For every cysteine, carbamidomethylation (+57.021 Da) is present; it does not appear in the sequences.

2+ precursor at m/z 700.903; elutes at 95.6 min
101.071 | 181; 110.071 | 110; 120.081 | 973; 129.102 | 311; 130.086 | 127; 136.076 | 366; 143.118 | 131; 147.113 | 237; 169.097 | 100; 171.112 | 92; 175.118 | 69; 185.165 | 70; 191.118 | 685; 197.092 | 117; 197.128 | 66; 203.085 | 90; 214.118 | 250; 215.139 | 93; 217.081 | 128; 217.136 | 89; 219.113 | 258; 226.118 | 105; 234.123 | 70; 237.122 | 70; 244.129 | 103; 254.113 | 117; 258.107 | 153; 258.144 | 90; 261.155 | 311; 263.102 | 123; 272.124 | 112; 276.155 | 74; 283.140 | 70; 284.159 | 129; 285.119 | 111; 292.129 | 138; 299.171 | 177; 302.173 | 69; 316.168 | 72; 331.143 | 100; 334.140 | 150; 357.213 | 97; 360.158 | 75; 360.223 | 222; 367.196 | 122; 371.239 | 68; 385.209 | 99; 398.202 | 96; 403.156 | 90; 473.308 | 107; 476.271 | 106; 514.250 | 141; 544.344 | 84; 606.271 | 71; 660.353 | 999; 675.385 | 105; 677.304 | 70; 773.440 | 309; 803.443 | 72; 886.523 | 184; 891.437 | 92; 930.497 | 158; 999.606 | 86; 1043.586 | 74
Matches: {"VNSTLIIPSSIEK": "99%"}
Mods: none; Chemical formula: C62H109N15O21; Matched intensity: 35%; Bond coverage: 8 of 12; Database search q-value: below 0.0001; Source protein: Proteasome subunit alpha type (A0A3Q0KE53); Residues: 54-66; Measured neutral mass: 1399.791 Da
Annotation: 147.113 y(1), 276.155 y(2), 476.271 y(4), 660.353 y(6), 773.440 y(7), 886.523 y(8), 999.606 y(9), 214.118 b(2), 129.102 y(1)-H2O, 130.086 y(1)-NH3, 258.144 y(2)-H2O, 197.092 b(2)-NH3, 283.140 b(3)-H2O, 254.113 internal-PSS-H2O, 272.124 internal-PSS, 284.159 internal-STL-H2O, 302.173 internal-STL, 385.209 internal-IPSS, 514.250 internal-PSSIE
Looks chimeric with: AFDTYQMAIVNK (2+), giving 219.113 b(2), 261.155 y(2), 334.140 b(3), 360.223 y(3), 473.308 y(4), 544.344 y(5), 675.385 y(6), 803.443 y(7)

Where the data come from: This one is from Schistosoma mansoni. Sample conditions: material: male head; time: adult, 45 days after mouse infection; sex: male. Enzymatic digestion was performed using trypsin.